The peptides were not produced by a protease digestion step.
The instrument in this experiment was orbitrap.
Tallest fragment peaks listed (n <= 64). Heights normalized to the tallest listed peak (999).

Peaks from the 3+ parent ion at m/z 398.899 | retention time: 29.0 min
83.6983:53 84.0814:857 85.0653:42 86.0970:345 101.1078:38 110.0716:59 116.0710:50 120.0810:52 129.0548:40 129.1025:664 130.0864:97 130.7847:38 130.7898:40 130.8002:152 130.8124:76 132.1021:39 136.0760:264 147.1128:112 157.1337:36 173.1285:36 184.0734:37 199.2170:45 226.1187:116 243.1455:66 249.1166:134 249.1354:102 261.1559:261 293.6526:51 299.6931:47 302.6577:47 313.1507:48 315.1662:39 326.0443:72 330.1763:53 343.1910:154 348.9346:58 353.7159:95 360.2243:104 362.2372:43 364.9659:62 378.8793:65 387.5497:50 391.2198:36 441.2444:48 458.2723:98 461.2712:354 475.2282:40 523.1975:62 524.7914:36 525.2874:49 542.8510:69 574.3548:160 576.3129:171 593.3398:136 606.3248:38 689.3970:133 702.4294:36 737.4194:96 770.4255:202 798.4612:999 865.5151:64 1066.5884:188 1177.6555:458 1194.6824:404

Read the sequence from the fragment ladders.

Given a precursor m/z of 398.899 and a charge of 3+, the neutral mass equals 1193.675 Da.

Here is the y series, read from the C-terminus and starting from water plus a proton (19.018):
y1 147.1128: +128.0950 = K
y2 261.1559: +114.0431 = N
y3 360.2243: +99.0684 = V
y4 461.2712: +101.0469 = T
y5 574.3548: +113.0836 = L/I
y6 737.4194: +163.0646 = Y
y7 865.5151: +128.0957 = K
y9 1066.5884: +201.0733 = a gap, perhaps N + S
What is left from the last y ion to MH+: 128.09 = K

b series, N-terminal residue first, counted from a proton (1.007):
b(n) 330.1763: +329.1690 = residues left unassigned
b(n) 458.2723: +128.0960 = K

Combined: K(201.0733 Da)KYLTVNK. These steps give only the mass of each gap. I and L are not distinguished.

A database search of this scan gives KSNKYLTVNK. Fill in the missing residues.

- SN: calculated 201.075, observed 201.0733
Whole peptide: calculated 1193.677 Da, measured 1193.675.

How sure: firm, 99%
Peak labels: 84.0814 is immonium K-NH3 | 86.0970 is immonium L/I | 101.1078 is a1 | 129.1025 is y1-H2O | 130.0864 is y1-NH3 | 136.0760 is immonium Y | 147.1128 is y1 | 243.1455 is y2-H2O | 261.1559 is y2 | 302.6577 is b5-NH3^2 | 313.1507 is b3-NH3 | 315.1662 is TVN internal | 330.1763 is b3 | 360.2243 is y3 | 441.2444 is b4-NH3 | 458.2723 is b4 | 461.2712 is y4 | 524.7914 is b9^2 | 525.2874 is y9-NH3^2 | 574.3548 is y5 | 737.4194 is y6 | 865.5151 is y7 | 1066.5884 is y9 | 1194.6824 is precursor